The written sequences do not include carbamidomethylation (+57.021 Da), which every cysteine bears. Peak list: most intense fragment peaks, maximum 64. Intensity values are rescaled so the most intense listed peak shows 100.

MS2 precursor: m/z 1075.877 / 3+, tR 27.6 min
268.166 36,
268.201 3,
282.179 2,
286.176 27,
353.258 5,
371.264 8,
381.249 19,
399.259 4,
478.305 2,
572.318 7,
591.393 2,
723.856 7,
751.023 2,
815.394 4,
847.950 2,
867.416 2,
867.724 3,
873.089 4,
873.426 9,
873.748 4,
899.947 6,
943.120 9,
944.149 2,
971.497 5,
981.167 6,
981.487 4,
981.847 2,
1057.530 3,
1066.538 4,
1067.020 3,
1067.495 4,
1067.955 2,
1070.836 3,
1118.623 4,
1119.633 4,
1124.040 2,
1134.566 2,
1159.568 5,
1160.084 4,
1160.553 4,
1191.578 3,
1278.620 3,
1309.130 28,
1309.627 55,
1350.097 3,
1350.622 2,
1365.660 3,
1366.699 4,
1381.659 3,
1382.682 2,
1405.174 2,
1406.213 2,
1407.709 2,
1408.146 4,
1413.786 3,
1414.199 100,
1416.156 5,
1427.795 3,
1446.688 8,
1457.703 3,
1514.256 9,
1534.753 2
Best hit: VVSIPLPSDAYREPPSAPASGYGVNEPAGTAR - 90%
Mods: none
Formula: C142H221N39O47
Theoretical neutral mass: 3224.6102 Da
Bond coverage: 15 of 31
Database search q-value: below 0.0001
Taxon: Myxococcus xanthus
Order not fixed by the main ion series: P7-D9, Y11-E13, P14-A17, P18-A19, G23-V24, N25-E26, P27-R32
Fragment assignments: {"y28++": 1414.199, "y26++ iso1": 1309.627, "b3-H2O+": 268.166, "y26++": 1309.130, "b3+": 286.176, "b4-H2O+": 381.249, "y30++": 1514.256, "y15+": 1446.688, "y6+": 572.318, "y15++": 723.856, "y19++": 899.947, "y10+": 971.497, "y23++": 1159.568, "b4+": 399.259, "y8+": 815.394, "y12+": 1191.578, "y27++": 1365.660, "y13+": 1278.620, "y22++": 1124.040, "b6-H2O+": 591.393, "y28-H2O++": 1405.174, "b5-H2O+": 478.305, "y11+": 1134.566}

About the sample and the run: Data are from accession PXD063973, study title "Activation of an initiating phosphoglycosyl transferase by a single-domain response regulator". Sampled organism(s): Myxococcus xanthus DK 1622. The digesting enzyme was trypsin. Acquisition details: instrument Orbitrap Exploris 480, fragmentation HCD.